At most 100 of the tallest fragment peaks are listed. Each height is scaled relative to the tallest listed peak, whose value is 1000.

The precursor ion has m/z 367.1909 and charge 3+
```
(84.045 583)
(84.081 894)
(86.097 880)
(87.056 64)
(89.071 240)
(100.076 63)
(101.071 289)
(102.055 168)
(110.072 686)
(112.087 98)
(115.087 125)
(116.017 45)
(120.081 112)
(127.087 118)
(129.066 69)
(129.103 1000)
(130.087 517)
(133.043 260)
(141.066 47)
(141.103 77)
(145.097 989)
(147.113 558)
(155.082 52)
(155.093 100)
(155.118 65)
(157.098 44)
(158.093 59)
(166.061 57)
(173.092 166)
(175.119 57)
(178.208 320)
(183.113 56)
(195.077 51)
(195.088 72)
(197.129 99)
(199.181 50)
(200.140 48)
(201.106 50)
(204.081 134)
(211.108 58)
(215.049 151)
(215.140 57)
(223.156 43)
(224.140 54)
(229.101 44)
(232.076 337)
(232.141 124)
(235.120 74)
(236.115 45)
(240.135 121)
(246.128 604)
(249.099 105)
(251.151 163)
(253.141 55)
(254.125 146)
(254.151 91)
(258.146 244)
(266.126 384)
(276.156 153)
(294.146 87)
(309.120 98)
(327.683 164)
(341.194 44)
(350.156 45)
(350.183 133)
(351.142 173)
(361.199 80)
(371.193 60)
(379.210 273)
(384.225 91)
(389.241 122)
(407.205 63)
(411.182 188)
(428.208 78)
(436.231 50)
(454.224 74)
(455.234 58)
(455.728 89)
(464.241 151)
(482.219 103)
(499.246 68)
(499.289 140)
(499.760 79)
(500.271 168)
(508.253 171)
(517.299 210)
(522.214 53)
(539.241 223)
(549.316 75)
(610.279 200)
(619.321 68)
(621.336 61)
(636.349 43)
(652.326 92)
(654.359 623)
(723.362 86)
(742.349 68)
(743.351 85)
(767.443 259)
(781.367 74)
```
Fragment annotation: {"Imm-E-H2O": 84.045, "Imm-K-NH3": 84.081, "Imm-L/I": 86.097, "Imm-Q": 101.071, "Imm-E": 102.055, "Imm-H": 110.072, "y(1)-H2O": 129.103, "y(1)-NH3": 130.087, "Imm-C(cam)": 133.043, "a(2)": 145.097, "y(1)": 147.113, "b(2)-H2O": 155.082, "b(2)": 173.092, "y(2)-H2O": 258.146, "y(2)": 276.156, "y(5)++": 327.683, "internal QLE": 371.193, "internal IHQ": 379.210, "y(6)++": 384.225, "y(3)": 389.241, "internal C[Carbamidomethyl]IH": 411.182, "y(7)-H2O++": 455.234, "y(7)-NH3++": 455.728, "y(7)++": 464.241, "internal AC[Carbamidomethyl]IH": 482.219, "y(4)-H2O": 499.289, "y(8)++": 499.760, "y(4)-NH3": 500.271, "internal HQLE": 508.253, "y(4)": 517.299, "internal C[Carbamidomethyl]IHQ": 539.241, "y(5)-H2O": 636.349, "y(5)": 654.359, "y(6)": 767.443}
Putative peptide: TAC[Carbamidomethyl]IHQLEK (prob. 0.99)
Modifications: carbamidomethylation on C3
Chemical formula: C46H78N14O15S
Cleavages seen: 8 of 8

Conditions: The specimen is from Borreliella burgdorferi. Conditions of this sample: run type: fraction series; strain: B31-5A4; extract: total proteome, high pH reversed-phase fractionation; fraction: fraction 10.